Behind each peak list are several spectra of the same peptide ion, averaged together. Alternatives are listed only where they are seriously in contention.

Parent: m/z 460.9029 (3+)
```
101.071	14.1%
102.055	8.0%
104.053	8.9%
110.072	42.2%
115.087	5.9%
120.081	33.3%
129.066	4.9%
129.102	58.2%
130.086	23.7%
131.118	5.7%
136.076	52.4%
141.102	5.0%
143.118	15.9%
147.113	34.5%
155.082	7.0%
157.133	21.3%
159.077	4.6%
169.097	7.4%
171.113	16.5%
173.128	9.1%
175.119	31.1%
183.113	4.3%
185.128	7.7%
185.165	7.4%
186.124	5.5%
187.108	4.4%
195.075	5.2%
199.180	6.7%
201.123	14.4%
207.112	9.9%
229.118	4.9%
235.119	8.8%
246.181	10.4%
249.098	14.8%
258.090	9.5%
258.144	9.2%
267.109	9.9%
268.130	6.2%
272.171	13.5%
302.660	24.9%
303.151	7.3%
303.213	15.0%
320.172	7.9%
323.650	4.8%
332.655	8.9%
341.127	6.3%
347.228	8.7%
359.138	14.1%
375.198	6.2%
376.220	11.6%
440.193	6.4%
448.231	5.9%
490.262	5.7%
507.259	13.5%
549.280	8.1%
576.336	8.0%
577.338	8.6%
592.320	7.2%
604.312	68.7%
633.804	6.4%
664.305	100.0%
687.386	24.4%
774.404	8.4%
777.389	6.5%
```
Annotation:
| m/z | ion |
|---|---|
| 147.11 | y1 |
| 246.18 | y2 |
| 347.23 | y3 |
| 507.26 | y4 |
| 604.31 | y5 |
| 302.66 | y5²⁺ |
| 320.17 | b2 |
| 448.23 | b3 |
| 549.28 | b4 |
| 664.31 | b5 |
| 332.66 | b5²⁺ |
| 777.39 | b6 |
| 129.10 | y1-H2O |
| 130.09 | y1-NH3 |
| 323.65 | b5-H2O²⁺ |
| 173.13 | TV-CO internal |
| 183.11 | TV-H2O internal |
| 201.12 | TV internal |
| 229.12 | DI internal |
| 258.09 | PC(cam) internal |
| 341.13 | PC(cam)T-H2O internal |
| 359.14 | PC(cam)T internal |
| 101.07 | Imm-Q |
| 136.08 | Imm-Y |
ID: YRQTDIPC(cam)TVK - confident
Formula: C59H97N17O19S
Share of listed intensity explained: 54%
Protein match: tRNA-specific 2-thiouridylase MnmA (mnmA, P25745)
Protein's organism: Escherichia coli
Residues the ladder does not order: Y1-R2

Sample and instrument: Material from Escherichia coli was analysed. Fragmentation mode: HCD.